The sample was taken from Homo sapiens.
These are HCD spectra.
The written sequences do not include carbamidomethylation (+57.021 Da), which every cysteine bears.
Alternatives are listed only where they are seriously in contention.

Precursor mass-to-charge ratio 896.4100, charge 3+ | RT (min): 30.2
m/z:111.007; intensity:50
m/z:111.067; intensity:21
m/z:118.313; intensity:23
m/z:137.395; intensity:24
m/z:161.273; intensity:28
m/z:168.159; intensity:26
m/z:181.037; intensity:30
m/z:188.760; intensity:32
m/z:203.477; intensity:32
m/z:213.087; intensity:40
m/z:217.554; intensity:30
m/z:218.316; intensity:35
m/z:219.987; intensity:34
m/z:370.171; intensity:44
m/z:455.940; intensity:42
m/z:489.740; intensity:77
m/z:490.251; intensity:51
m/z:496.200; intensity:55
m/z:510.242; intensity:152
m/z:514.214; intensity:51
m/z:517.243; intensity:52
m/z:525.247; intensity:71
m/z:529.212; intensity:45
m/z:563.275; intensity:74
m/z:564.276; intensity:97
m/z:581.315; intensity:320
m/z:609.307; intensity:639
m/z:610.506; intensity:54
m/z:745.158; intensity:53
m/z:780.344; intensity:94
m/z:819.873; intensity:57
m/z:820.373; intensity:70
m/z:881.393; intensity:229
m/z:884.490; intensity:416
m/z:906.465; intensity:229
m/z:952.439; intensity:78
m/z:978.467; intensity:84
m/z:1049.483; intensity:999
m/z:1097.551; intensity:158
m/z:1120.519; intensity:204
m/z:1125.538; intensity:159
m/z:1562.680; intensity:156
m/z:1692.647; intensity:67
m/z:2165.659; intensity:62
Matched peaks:
564.276	y5
780.344	y7 +SE
881.393	y8 +T
952.439	y9 +A
1049.483	y10 +P
525.247	y10^2
1120.519	y11 +A
1562.680	y15
510.242	b4
609.307	b5 +V
978.467	b9
489.740	b9^2
1125.538	b10 +F
563.275	b10^2
819.873	b15^2
581.315	a5
1097.551	a10
213.087	int PD
370.171	int PSGQ
514.214	int PDTEA
820.373	b15^2+i
Candidate sequences: {"SREHVPSGQFPDTEAPATSETSNSR": "90%"}
Elemental formula: C110H171N35O44
Calculated monoisotopic mass: 2686.2219 Da
Bonds covered: 10 of 24
From protein: Starch-binding domain-containing protein 1 (STBD1, O95210)
Organism: Homo sapiens
Precursor neutral mass: 2686.208 Da